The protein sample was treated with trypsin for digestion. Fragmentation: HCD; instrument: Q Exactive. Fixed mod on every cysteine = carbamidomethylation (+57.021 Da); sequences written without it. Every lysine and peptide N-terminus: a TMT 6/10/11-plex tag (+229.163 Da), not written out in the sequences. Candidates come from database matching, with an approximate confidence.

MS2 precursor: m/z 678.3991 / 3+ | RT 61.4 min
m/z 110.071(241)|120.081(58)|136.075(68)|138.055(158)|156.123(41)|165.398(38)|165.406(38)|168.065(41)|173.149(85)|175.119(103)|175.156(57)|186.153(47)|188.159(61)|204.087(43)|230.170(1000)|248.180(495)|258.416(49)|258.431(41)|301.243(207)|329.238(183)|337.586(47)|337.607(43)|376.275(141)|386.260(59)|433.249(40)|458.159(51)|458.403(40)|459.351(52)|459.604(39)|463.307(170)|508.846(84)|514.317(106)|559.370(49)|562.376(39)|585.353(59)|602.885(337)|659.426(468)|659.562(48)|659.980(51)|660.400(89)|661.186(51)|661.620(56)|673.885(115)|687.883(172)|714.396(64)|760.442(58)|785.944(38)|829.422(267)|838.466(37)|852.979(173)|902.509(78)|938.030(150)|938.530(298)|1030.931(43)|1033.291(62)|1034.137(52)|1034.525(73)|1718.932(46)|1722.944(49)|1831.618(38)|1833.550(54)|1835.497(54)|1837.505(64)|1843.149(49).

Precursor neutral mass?
The expression (m/z − 1.00728) × 3 evaluates to 2032.175 Da.

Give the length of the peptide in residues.
Number of residues: 13.

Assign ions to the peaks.
mz,ion
376.275,y(1)
463.307,y(2)
562.376,y(3)
659.426,y(4)
508.846,y(5)++
559.370,y(6)++
602.885,y(7)++
660.400,y(8)++
760.442,y(10)++
852.979,y(12)++
329.238,b(1)
386.260,b(2)
514.317,b(3)
585.353,b(4)
714.396,b(5)
829.422,b(6)
687.883,b(9)++
785.944,b(11)++
301.243,a(1)
230.170,intact tag

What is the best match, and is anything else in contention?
{"VGQAEDSTKPVSK": "99%"}

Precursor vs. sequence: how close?
With a calculated m/z of 678.3997, the error comes to -0.9 ppm.

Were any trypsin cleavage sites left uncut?
Zero missed sites.

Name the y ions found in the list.
y1, y2, y3, y4, y5, y6, y7, y8, y10 and y12.